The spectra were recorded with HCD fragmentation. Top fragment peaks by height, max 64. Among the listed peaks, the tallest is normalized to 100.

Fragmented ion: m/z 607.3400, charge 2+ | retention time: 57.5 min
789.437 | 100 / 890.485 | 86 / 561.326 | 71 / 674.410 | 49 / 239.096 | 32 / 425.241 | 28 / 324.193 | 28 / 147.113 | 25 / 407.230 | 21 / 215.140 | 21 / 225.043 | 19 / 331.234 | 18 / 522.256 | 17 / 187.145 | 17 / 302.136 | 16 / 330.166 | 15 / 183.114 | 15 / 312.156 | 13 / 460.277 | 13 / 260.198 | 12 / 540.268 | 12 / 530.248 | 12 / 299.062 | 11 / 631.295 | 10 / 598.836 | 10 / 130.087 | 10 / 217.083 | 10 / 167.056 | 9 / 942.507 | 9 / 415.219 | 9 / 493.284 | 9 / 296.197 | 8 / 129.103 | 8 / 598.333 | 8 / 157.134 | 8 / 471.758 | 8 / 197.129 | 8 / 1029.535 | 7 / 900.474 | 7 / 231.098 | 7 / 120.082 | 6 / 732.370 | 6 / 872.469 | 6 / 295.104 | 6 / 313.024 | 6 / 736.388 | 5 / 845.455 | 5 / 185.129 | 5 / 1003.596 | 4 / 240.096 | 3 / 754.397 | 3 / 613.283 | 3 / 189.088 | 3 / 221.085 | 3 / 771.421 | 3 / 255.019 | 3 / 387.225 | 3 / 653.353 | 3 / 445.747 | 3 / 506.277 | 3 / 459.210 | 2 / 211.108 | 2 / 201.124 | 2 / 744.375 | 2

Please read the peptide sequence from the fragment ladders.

From precursor m/z 607.3400 and charge 2+, the neutral mass comes to 1212.665 Da.

The y series is read from the C-terminus and starts from water plus a proton (19.018):
y1 147.113: +128.095 = K
y2 260.198: +113.085 = L/I
y3 331.234: +71.036 = A
y4 460.277: +129.043 = E
y5 561.326: +101.049 = T
y6 674.410: +113.084 = L/I
y7 789.437: +115.027 = D
y8 890.485: +101.048 = T
MH+ exceeds the last y ion by 323.19, corresponding to a stretch of undetermined residues

b ladder, read from the N-terminal end, beginning with a proton (1.007):
b(n) 211.108: +210.101 = a stretch of undetermined residues
b(n) 324.193: +113.085 = L/I
b(n) 425.241: +101.048 = T
b(n) 540.268: +115.027 = D
b(n) 653.353: +113.085 = L/I
b(n) 754.397: +101.044 = T

Putting the steps together: <210.101>LTDLTEALK. This is not a full sequence. Read L as L or I.

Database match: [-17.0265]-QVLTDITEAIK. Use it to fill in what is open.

- [-17.0265]-QV: calculated 210.100, observed 210.101
Calculated mass 1212.660 Da; observed 1212.665 Da.

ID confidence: confident
Assigned peaks: 129.10 [y_1-H2O], 130.09 [y_1-NH3], 147.11 [y_1], 157.13 [AI-CO internal], 183.11 [a_2], 185.13 [AI internal], 187.15 [LT-CO internal], 189.09 [TD-CO internal], 197.13 [LT-H2O internal], 211.11 [b_2], 215.14 [LT internal], 217.08 [TD internal], 231.10 [TE internal], 260.20 [y_2], 296.20 [a_3], 302.14 [TEA internal], 312.16 [LTD-H2O internal], 324.19 [b_3], 330.17 [LTD internal], 331.23 [y_3], 407.23 [b_4-H2O], 415.22 [ITEA internal], 425.24 [b_4], 445.75 [y_8(2+)], 459.21 [DITE internal], 460.28 [y_4], 493.28 [y_9-H2O(2+)], 522.26 [b_5-H2O], 540.27 [b_5], 561.33 [y_5], 598.33 [precursor-H2O(2+)], 598.84 [precursor-H2O(2+) M+1], 653.35 [b_6], 674.41 [y_6], 736.39 [b_7-H2O], 754.40 [b_7], 771.42 [y_7-H2O], 789.44 [y_7], 872.47 [y_8-H2O], 890.49 [y_8]